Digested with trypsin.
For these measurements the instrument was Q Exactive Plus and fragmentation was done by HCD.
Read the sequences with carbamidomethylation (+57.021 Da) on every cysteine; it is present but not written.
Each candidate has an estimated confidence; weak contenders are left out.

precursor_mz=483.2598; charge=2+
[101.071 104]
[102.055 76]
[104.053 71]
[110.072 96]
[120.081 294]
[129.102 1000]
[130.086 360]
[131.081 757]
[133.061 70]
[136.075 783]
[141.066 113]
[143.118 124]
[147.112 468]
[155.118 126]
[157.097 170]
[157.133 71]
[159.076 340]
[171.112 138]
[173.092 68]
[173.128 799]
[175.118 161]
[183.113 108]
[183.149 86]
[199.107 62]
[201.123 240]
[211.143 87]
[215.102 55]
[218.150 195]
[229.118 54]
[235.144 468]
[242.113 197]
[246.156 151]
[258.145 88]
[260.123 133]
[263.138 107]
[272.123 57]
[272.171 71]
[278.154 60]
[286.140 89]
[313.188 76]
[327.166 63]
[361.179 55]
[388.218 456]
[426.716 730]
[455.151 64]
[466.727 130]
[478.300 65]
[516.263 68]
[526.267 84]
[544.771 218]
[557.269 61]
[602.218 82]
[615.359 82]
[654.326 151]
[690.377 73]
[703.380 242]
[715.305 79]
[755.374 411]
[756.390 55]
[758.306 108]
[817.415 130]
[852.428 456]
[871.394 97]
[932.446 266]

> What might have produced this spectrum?
1) IPTQTFMK	near certain, 99%

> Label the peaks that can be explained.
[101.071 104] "imm Q"
[102.055 76] "none"
[104.053 71] "imm M"
[110.072 96] "none"
[120.081 294] "imm F"
[129.102 1000] "y1-H2O"
[130.086 360] "y1-NH3"
[131.081 757] "none"
[133.061 70] "none"
[136.075 783] "none"
[141.066 113] "none"
[143.118 124] "none"
[147.112 468] "y1"
[155.118 126] "none"
[157.097 170] "none"
[157.133 71] "none"
[159.076 340] "none"
[171.112 138] "none"
[173.092 68] "none"
[173.128 799] "none"
[175.118 161] "none"
[183.113 108] "none"
[183.149 86] "a2"
[199.107 62] "none"
[201.123 240] "none"
[211.143 87] "b2"
[215.102 55] "none"
[218.150 195] "none"
[229.118 54] "none"
[235.144 468] "none"
[242.113 197] "none"
[246.156 151] "none"
[258.145 88] "none"
[260.123 133] "none"
[263.138 107] "none"
[272.123 57] "none"
[272.171 71] "none"
[278.154 60] "y2"
[286.140 89] "none"
[313.188 76] "none"
[327.166 63] "internal PTQ"
[361.179 55] "none"
[388.218 456] "none"
[426.716 730] "y7^2"
[455.151 64] "none"
[466.727 130] "none"
[478.300 65] "none"
[516.263 68] "none"
[526.267 84] "y4"
[544.771 218] "none"
[557.269 61] "none"
[602.218 82] "none"
[615.359 82] "none"
[654.326 151] "y5"
[690.377 73] "none"
[703.380 242] "none"
[715.305 79] "none"
[755.374 411] "y6"
[756.390 55] "none"
[758.306 108] "none"
[817.415 130] "none"
[852.428 456] "y7"
[871.394 97] "none"
[932.446 266] "none"